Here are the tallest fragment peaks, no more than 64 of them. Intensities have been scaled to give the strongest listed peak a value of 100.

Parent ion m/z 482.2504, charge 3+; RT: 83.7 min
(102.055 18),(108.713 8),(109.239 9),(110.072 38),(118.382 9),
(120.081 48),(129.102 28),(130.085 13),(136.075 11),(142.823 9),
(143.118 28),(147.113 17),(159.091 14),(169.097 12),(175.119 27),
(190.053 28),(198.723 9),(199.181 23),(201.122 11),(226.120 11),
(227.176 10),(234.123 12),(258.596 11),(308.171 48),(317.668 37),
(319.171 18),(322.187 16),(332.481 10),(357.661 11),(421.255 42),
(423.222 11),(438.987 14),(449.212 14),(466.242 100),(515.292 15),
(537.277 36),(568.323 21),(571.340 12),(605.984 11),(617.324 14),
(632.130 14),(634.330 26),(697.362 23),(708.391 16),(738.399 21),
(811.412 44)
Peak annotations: {"y1": 175.119, "y3": 319.171, "y4": 466.242, "y5": 537.277, "y6": 634.330, "y6²⁺": 317.668, "b2": 308.171, "b3": 421.255, "b4": 568.323, "b5": 697.362, "b6": 811.412, "y4-NH3": 449.212, "a1": 143.118, "internal PA": 169.097, "imm(E)": 102.055, "imm(H)": 110.072, "imm(F)": 120.081}
Interpretation: [+57.0215]-LHLFENPAFSGR
ID confidence: 45%
Next best: LH[+57.0215]LFENPAFSGR (prob. 25%)
Observed mass: 1443.729 Da

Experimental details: organism=Mus musculus. Retinal proteomes of inherited retinal degeneration mouse models were compared with age- and sex-matched wild-type mice to find shared disease pathways and possible drug targets in retinitis pigmentosa. This set holds the rd10 cohort reared in darkness to postnatal day 28, then moved to cyclic light and sampled at postnatal day 38, with 6 rd10 and 6 wild-type retinas analysed by data-dependent acquisition. The sample: material: retina; genotype: wild type; health: healthy; time: postnatal day 38; setting: dark rearing to postnatal day 28, then cyclic light rearing for 9 days; sex: male. The proteins underwent trypsin digestion. Acquisition details: instrument Q Exactive, fragmentation HCD.